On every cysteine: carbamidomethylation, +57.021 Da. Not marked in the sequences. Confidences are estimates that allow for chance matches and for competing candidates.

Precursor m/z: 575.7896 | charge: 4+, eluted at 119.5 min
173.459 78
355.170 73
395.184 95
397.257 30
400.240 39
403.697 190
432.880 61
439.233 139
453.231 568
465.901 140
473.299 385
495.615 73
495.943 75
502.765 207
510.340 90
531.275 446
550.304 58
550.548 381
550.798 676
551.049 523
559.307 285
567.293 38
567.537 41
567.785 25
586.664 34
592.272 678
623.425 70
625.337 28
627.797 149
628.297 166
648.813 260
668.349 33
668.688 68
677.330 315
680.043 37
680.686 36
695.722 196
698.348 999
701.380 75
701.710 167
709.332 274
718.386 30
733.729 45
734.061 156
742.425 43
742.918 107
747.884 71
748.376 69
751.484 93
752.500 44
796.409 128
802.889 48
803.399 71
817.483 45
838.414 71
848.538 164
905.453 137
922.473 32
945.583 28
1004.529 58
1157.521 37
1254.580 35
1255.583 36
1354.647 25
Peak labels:
592.272 → y10++
395.184 → y10+++
648.813 → y11++ +L
432.880 → y11+++
698.348 → y12++ +V
465.901 → y12+++
747.884 → y13++ +V
796.409 → y14++ +P
531.275 → y14+++
709.332 → b5
355.170 → b5++
403.697 → b6++ +P
905.453 → b7 +V
453.231 → b7++
1004.529 → b8 +V
502.765 → b8++
559.307 → b9++ +L
550.304 → b9-H2O++
550.798 → b9-NH3++
Best match: FRFEEPVVLPDLSDQTDHR
P(correct): 90%
Next best: none
PTMs: none | Elemental formula: C102H154N28O33 | Calculated monoisotopic mass: 2299.1233 Da | Precursor mass error: +2.6 ppm | Backbone bonds with an ion: 5 of 18 | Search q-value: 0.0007 | Species: Mus musculus | Order not fixed by the main ion series: F1-E5, P10-R19
Probable co-eluting peptide: VPVMDTYRYEVPPGALLHLK (4+, m/z 575.31): y3 397.257, y4 510.340, y5 623.425, y7 751.484, y8 848.538, b10 1254.580

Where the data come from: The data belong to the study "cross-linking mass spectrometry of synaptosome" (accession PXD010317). The material is from Mus musculus. Conditions of this sample: run type: fraction series; strain: C57BL/6; material: cerebellum; extract: synaptosome fraction; treatment: DSSO cross-linking; fraction: SCX fraction 18. Protease used: trypsin. Run on LTQ Orbitrap Elite, fragmented with CID.